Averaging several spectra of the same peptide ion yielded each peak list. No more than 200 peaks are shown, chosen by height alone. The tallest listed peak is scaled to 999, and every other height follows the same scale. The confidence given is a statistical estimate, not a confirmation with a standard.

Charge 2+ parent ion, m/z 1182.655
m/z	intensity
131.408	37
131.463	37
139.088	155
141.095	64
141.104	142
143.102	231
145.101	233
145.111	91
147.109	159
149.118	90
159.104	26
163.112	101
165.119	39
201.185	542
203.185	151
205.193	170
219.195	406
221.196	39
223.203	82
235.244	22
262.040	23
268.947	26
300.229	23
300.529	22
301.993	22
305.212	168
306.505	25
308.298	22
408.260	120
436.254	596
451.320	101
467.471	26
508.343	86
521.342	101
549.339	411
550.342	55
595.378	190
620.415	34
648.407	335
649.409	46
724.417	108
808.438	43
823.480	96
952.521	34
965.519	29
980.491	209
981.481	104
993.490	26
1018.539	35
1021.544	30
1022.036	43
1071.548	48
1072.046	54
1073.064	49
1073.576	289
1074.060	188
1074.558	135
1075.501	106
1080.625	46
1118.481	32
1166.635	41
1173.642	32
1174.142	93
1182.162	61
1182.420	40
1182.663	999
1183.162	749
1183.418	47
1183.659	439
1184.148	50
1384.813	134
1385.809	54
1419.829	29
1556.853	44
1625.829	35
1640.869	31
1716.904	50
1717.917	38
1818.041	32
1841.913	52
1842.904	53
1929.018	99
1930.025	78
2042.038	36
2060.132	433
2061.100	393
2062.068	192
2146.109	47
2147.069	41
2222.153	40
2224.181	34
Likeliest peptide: (itraq8)-MLVC(cam)GDK(itraq8)EVESGK(itraq8) (prob. 99%)
Chemical formula: C80[13C]21H174N25[15N]3O31S2
Intensity explained: 50%
From protein: Threonine--tRNA ligase (thrS, P0A8M3)
Protein positions: 593-605
Stretches of unproven order: G5-D6
Fragment assignments: intact tag 305.212, a1 408.260, b1 436.254, y1 451.320, y2 508.343, a2 521.342, b2 549.339, b2 M+1 550.342, y3 595.378, a3 620.415, b3 648.407, b3 M+1 649.409, y4 724.417, b4 808.438, y5 823.480, y6 952.521, b6 980.491, b6 M+1 981.481, precursor-H2O++ 1173.642, precursor-NH3++ 1174.142, precursor++ 1182.663, precursor++ M+1 1183.162, precursor++ M+2 1183.659, precursor++ M+3 1184.148, y7 1384.813, y7 M+1 1385.809, y9 1556.853, b9 1640.869, y10 1716.904, y10 M+1 1717.917, y12 1929.018, y12 M+1 1930.025

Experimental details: Sample from Escherichia coli. Peptide fragmentation: HCD.